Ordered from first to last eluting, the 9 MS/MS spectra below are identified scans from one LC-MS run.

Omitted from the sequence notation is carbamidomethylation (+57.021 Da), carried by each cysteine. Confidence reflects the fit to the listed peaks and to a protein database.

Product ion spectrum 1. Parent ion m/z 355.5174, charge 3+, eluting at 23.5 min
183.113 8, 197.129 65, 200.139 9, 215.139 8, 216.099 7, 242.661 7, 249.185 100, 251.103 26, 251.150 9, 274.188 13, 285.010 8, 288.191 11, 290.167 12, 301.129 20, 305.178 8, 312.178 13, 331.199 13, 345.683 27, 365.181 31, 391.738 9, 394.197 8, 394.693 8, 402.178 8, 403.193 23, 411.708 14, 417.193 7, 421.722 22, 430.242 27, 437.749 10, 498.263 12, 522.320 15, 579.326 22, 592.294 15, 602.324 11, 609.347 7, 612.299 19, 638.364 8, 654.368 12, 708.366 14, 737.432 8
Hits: {"ELNEFREK": "90%"}
Modified residues: none
Cleavages seen: 3 of 7
Source protein: Prefoldin subunit 2 (PFDN2, Q9UHV9)
Assignments: 579.326 is y4, 290.167 is y4^2, 708.366 is y5 +E, 411.708 is y6^2 +N, 345.683 is y5-18^2, 403.193 is y6-17^2, 215.139 is a2

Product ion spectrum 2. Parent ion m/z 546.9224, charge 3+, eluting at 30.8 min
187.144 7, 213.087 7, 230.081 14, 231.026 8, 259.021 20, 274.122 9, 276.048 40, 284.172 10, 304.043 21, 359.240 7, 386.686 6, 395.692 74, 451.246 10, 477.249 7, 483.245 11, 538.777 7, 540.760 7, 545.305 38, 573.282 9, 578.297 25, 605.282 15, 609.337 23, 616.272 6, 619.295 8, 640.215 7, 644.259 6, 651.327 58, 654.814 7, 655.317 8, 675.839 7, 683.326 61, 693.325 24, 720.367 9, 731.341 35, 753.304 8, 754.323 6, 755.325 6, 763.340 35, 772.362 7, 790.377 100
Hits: {"ICGVEDAVSEM(+15.99)TRR": "90%"}
Modified residues: oxidation on M11
Cleavages seen: 6 of 13
Source protein: Phosphoserine phosphatase (PSPH, P78330)
Assignments: 483.245 is y8^2, 540.760 is y9^2 +D, 605.282 is y10^2 +E, 654.814 is y11^2 +V, 683.326 is y12^2 +G, 763.340 is y13^2 +C, 274.122 is b2 +IC, 451.246 is y8-64^2, 573.282 is y10-64^2, 651.327 is y12-64^2, 731.341 is y13-64^2, 655.317 is y11^2 isotope

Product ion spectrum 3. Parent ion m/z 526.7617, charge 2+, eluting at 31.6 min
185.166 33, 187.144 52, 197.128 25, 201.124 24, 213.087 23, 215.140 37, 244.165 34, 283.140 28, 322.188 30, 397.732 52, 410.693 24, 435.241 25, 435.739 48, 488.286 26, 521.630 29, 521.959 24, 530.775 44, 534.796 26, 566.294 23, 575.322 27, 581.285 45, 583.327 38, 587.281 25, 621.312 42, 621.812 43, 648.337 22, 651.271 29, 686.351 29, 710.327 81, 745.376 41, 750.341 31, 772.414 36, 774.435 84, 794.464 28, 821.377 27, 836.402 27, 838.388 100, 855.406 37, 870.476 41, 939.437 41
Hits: {"LTQECVFR": "99%"}
Modified residues: only the fixed ones
Cleavages seen: 5 of 7
Source protein: Fibroblast growth factor 9 (FGF9, P31371)
Assignments: 322.188 is y2 +FR, 581.285 is y4 +CV, 710.327 is y5 +E, 838.388 is y6 +Q, 939.437 is y7 +T, 215.140 is b2 +LT, 410.693 is y6-18^2, 197.128 is b2-18, 187.144 is a2

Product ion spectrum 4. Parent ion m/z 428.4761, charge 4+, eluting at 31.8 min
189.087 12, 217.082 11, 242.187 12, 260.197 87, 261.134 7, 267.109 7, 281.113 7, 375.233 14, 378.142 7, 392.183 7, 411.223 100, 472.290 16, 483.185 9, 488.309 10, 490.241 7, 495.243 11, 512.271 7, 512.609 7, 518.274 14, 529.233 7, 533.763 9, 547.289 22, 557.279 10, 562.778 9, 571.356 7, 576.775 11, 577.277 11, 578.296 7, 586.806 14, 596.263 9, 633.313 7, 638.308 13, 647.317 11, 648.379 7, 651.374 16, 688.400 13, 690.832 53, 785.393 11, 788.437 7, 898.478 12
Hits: {"ASEEHLKQHYIDLK": "90%"}
Modified residues: none
Cleavages seen: 6 of 13
Assignments: 260.197 is y2 +LK, 488.309 is y4 +ID, 651.374 is y5 +Y, 788.437 is y6 +H, 518.274 is y12^3, 547.289 is y13^3 +S, 242.187 is y2-18, 898.478 is y7-18, 392.183 is int. YID, 483.185 is int. SEEH

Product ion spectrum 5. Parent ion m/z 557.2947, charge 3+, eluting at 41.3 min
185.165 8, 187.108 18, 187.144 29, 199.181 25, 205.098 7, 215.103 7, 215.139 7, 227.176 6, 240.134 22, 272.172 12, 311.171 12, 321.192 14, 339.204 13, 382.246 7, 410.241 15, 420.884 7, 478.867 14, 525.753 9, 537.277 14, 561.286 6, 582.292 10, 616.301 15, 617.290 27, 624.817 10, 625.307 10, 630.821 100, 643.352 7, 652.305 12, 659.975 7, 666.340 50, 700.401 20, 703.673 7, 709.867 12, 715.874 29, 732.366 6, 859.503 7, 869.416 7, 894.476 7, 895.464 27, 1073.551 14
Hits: {"(-17.03)-QKVAPLGEEFREGAR": "90%"}
Modified residues: cyclisation to pyroglutamate on the N-terminus
Cleavages seen: 5 of 14
Source protein: Apolipoprotein A-I (APOA1, P15497)
Assignments: 525.753 is y9^2, 582.292 is y10^2 +L, 630.821 is y11^2 +P, 666.340 is y12^2 +A, 715.874 is y13^2 +V, 240.134 is b2 +(-17.03)-QK, 339.204 is b3 +V, 410.241 is b4 +A, 321.192 is b3-18, 382.246 is a4

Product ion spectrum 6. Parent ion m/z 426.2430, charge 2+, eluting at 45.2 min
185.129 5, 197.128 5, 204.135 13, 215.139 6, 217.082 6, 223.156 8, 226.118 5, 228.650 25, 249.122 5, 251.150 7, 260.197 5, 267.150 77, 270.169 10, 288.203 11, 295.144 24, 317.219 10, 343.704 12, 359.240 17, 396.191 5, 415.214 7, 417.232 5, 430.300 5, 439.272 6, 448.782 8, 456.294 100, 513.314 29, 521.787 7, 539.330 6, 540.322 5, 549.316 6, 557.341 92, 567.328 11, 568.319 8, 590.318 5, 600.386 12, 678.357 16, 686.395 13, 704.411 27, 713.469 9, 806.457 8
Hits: {"FFTPAIR": "99%"}
Modified residues: none
Cleavages seen: 5 of 6
Source protein: Ribonuclease H2 subunit C (RNASEH2C, Q8TDP1)
Assignments: 288.203 is y2 +IR, 359.240 is y3 +A, 456.294 is y4 +P, 228.650 is y4^2, 557.341 is y5 +T, 704.411 is y6 +F, 295.144 is b2 +FF, 396.191 is b3 +T, 439.272 is y4-17, 539.330 is y5-18, 270.169 is y5-18^2, 686.395 is y6-18, 343.704 is y6-18^2, 267.150 is a2, 185.129 is int. AI, 249.122 is int. FT

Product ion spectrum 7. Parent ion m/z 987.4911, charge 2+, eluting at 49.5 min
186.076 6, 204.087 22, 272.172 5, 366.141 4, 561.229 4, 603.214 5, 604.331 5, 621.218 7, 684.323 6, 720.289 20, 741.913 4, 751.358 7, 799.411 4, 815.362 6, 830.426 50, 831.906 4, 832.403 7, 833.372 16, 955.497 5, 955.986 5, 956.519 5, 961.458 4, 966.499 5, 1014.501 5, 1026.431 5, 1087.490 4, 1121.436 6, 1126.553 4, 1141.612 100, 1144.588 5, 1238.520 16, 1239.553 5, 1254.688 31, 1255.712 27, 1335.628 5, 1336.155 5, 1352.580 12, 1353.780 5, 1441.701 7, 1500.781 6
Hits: {"DGDSVM(+15.99)VLPTIPEEEAKK": "90%"}
Modified residues: oxidation on M6
Cleavages seen: 6 of 17
Source protein: Peroxiredoxin-6 (PRDX6, P30041)
Assignments: 604.331 is y5, 830.426 is y7 +PE, 1141.612 is y10 +PTI, 1254.688 is y11 +L, 1353.780 is y12 +V, 1500.781 is y13 +M(+15.99), 621.218 is b6, 720.289 is b7 +V, 833.372 is b8 +L, 603.214 is b6-18, 815.362 is b8-18, 1126.553 is b11-18, 955.497 is parent-64^2, 684.323 is int. PEEEAK

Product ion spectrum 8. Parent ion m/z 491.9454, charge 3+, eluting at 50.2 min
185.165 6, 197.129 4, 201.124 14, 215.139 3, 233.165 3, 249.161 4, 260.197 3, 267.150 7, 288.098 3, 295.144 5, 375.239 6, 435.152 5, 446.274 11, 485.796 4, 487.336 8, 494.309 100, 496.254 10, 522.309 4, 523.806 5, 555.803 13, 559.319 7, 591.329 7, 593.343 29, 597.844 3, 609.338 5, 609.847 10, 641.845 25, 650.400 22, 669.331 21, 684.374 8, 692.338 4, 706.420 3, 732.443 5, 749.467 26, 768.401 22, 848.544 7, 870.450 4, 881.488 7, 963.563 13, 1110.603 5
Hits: {"TQRPADVIFATVR": "90%"}
Modified residues: none
Cleavages seen: 5 of 12
Source protein: DNA replication licensing factor MCM7 (MCM7, P33993)
Assignments: 375.239 is y3 +TVR, 446.274 is y4 +A, 593.343 is y5 +F, 706.420 is y6 +I, 669.331 is b6, 768.401 is b7 +V, 881.488 is b8 +I, 641.845 is b12-17^2

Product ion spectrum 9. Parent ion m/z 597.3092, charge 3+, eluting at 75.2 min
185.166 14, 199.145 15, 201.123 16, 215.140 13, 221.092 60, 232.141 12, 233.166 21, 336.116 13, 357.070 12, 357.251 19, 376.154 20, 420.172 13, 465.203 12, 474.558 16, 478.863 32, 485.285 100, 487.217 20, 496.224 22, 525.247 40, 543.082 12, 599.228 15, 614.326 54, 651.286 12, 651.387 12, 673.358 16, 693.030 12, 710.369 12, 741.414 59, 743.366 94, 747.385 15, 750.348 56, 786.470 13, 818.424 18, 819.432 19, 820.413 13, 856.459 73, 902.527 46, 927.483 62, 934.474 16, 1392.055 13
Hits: {"DM(+15.99)LFQVLALEEPNVR": "99%"}
Modified residues: oxidation on M2
Cleavages seen: 8 of 14
Source protein: Sepiapterin reductase (SPR, P35270)
Assignments: 485.285 is y4, 614.326 is y5 +E, 743.366 is y6 +E, 856.459 is y7 +L, 927.483 is y8 +A, 376.154 is b3 +DM(+15.99)L, 651.286 is b5 +FQ, 750.348 is b6 +V, 934.474 is b8 +LA

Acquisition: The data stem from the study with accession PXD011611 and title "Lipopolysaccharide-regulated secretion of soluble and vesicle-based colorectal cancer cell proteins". The sample was prepared from Homo sapiens. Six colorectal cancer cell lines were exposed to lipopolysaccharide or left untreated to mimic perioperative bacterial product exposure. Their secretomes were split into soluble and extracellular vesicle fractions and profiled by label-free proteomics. Recorded for this sample: health: colorectal cancer. Proteolysis was carried out with trypsin. Fragmentation by HCD; spectra measured on Q Exactive.